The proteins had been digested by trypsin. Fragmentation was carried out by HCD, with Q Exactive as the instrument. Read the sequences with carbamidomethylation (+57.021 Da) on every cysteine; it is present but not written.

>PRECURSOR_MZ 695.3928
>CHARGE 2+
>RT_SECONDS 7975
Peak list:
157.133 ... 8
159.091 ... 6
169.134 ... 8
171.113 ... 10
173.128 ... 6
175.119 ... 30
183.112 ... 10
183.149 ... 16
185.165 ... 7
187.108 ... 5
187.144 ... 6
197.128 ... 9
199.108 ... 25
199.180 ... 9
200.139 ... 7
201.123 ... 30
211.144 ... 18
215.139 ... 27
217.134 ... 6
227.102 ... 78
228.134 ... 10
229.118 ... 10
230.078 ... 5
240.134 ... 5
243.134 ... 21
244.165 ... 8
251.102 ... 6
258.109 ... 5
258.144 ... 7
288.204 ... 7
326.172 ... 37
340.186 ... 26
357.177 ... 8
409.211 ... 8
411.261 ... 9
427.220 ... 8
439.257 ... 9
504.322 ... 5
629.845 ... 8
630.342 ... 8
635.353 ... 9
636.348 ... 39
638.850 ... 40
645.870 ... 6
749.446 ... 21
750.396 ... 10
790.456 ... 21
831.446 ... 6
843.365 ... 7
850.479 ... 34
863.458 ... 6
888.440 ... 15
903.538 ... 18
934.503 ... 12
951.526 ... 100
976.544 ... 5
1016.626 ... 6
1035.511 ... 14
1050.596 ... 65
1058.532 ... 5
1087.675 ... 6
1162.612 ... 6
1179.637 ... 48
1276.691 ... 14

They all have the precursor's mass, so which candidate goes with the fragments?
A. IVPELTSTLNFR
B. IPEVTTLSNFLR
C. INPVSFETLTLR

B: IPEVTTLSNFLR. Matching the b and y ions to the spectrum gives 5 for A, 12 for B and 6 for C.

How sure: firm
Fragment matches:
mz,ion
951.53,y8
227.10,int(PE)
1050.60,y9
1179.64,y10
638.85,y11++
636.35,y5
326.17,int(PEV)
850.48,y7
175.12,y1
201.12,int(VT)
215.14,int(TL)
340.19,b3
199.11,int(PE-CO)
211.14,b2
183.15,a2
1276.69,y11
934.50,y8-NH3
229.12,int(EV)
183.11,int(VT-H2O)
197.13,int(TL-H2O)
411.26,a4
439.26,b4
630.34,y11-NH3++
629.85,y11-H2O++
427.22,int(PEVT)
288.20,y2
187.14,int(TL-CO)
173.13,int(VT-CO)
1162.61,y10-NH3